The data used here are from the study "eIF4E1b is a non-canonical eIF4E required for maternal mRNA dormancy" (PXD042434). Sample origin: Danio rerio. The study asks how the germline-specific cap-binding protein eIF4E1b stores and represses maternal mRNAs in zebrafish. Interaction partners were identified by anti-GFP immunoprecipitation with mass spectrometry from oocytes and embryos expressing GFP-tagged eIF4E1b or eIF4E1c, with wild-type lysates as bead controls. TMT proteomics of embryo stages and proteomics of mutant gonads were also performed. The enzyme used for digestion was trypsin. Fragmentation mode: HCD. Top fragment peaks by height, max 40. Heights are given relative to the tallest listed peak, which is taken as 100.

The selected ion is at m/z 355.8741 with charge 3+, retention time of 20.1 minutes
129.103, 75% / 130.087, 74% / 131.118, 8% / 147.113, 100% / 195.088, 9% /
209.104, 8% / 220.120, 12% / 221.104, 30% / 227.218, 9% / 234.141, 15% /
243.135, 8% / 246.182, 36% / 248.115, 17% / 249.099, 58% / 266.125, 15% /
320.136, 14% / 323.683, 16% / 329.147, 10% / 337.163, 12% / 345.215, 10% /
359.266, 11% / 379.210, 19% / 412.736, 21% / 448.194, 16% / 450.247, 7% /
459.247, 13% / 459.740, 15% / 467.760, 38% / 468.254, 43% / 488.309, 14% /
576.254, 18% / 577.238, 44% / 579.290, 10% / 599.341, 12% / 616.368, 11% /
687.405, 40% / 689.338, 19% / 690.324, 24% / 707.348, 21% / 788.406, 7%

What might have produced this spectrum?
LQHAQELVK, 99%

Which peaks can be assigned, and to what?
y(1) at 147.113, y(2) at 246.182, y(3) at 359.266, y(4) at 488.309, y(5) at 616.368, y(6) at 687.405, y(7)++ at 412.736, b(3) at 379.210, b(4) at 450.247, b(6) at 707.348, y(1)-H2O at 129.103, y(1)-NH3 at 130.087, y(5)-NH3 at 599.341, y(8)-H2O++ at 467.760, y(8)-NH3++ at 468.254, b(6)-H2O at 689.338, b(6)-NH3 at 690.324, HA internal at 209.104, EL internal at 243.135, QH internal at 266.125, AQE internal at 329.147, QHA internal at 337.163

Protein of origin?
Programmed cell death 6-interacting protein (pdcd6ip, A0A8M2B6D5), residues 279 to 287.

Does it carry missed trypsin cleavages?
No.

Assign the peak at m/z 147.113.
m/z 147.113, ion y(1), the last residue (K), charge 1+.